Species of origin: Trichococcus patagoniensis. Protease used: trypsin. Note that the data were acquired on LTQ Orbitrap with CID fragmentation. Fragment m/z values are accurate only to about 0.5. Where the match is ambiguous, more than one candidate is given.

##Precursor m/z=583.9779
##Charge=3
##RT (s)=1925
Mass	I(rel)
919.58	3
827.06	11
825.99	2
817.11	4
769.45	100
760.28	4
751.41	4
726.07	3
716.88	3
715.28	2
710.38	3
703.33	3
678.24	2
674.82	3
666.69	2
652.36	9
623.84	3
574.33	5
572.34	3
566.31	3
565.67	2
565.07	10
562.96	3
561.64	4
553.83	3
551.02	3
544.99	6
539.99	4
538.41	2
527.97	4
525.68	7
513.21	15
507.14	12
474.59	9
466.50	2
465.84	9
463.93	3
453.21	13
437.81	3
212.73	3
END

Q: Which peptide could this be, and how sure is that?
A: VLSM(+15.99)GPEDVKAFEALK - near certain

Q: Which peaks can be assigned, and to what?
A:
453.21 → y8^2
513.21 → y14^3
572.34 → b11^2
623.84 → y11^2
652.36 → y12^2
678.24 → y6
710.38 → b13^2
726.07 → y13^2
769.45 → y14^2
825.99 → y15^2